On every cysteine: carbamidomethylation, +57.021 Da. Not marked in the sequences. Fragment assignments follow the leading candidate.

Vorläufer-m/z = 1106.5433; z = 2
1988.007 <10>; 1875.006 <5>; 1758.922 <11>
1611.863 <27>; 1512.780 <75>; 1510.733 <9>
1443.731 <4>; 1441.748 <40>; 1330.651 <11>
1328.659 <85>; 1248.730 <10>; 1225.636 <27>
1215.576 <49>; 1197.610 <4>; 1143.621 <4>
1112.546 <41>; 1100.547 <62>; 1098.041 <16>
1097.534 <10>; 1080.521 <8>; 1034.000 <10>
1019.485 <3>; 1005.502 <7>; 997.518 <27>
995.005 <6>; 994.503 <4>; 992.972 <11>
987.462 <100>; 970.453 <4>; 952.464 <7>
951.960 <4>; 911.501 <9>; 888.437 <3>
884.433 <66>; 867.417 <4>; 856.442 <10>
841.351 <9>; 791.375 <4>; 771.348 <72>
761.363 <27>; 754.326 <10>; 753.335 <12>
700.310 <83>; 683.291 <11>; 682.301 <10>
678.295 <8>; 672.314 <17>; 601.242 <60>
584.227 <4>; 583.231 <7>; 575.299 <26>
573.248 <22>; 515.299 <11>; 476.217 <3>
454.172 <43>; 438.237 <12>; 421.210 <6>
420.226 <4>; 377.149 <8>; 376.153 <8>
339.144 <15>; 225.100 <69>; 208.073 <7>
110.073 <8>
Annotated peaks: y3 = 438.24; y4 = 575.30; y6 = 761.36; y8 = 987.46; y9 = 1100.55; y10 = 1215.58; y11 = 1328.66; y12 = 1441.75; y13 = 1512.78; y14 = 1611.86; y15 = 1758.92; y17 = 1988.01; y17++ = 994.50; b2 = 225.10; b3 = 339.14; b4 = 454.17; b5 = 601.24; b6 = 700.31; b7 = 771.35; b8 = 884.43; b9 = 997.52; b10 = 1112.55; b11 = 1225.64; b17++ = 951.96; y3-H2O = 420.23; y3-NH3 = 421.21; b5-H2O = 583.23; b6-H2O = 682.30; b6-NH3 = 683.29; b7-H2O = 753.34; b7-NH3 = 754.33; a5 = 573.25; a6 = 672.31; a8 = 856.44; precursor-H2O++ = 1097.53; precursor-NH3++ = 1098.04; int. NDF = 377.15; int. NDFV = 476.22; Imm-H = 110.07; b17++ iso1 = 952.46; y17++ iso1 = 995.01
Best candidate: SHNDFVAILDLPEGEHQYK
How sure: 0.99
Other possibilities: none
Chemical formula: C99H146N26O32
Theoretical neutral mass: 2211.0596 Da
Precursor mass error: +5.6 ppm
Bond coverage: 14 of 18
Source protein: 5'-AMP-activated protein kinase subunit beta-2 (PRKAB2, O43741)
Species: Homo sapiens
Stretches of unproven order: S1-H2, P12-E13, G14-E15, Y18-K19

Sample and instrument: Sample origin: Homo sapiens. Digest: trypsin. Frag. method: HCD.